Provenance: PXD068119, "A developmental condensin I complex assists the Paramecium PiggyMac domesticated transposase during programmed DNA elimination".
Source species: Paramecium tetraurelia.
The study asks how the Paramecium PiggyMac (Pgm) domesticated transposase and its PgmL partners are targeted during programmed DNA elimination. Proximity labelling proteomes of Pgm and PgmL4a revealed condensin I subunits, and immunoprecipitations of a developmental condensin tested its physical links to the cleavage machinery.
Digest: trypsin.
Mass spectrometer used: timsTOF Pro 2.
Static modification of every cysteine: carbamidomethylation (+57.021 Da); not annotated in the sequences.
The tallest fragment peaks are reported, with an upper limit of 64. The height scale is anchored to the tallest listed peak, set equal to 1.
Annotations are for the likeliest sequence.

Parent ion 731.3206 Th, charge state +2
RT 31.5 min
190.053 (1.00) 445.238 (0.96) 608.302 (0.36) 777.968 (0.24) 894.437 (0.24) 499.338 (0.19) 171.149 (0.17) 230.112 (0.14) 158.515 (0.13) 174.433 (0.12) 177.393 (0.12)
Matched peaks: 445.238 = y4; 608.302 = y5; 894.437 = y8; 190.053 = b1; 230.112 = internal TQ
Candidates, best first:
#1 [Acetyl]-M[Oxidation]YSQGTQYPNSK - fairly high, 90%
Mods: acetylation on the N-terminus and oxidation on M1 | Monoisotopic mass: 1460.6242 Da | Explained intensity: 73% | Bonds covered: 4 of 11 | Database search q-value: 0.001 | Stretches of unproven order: Y2-Q4, G5-Q7, P9-K12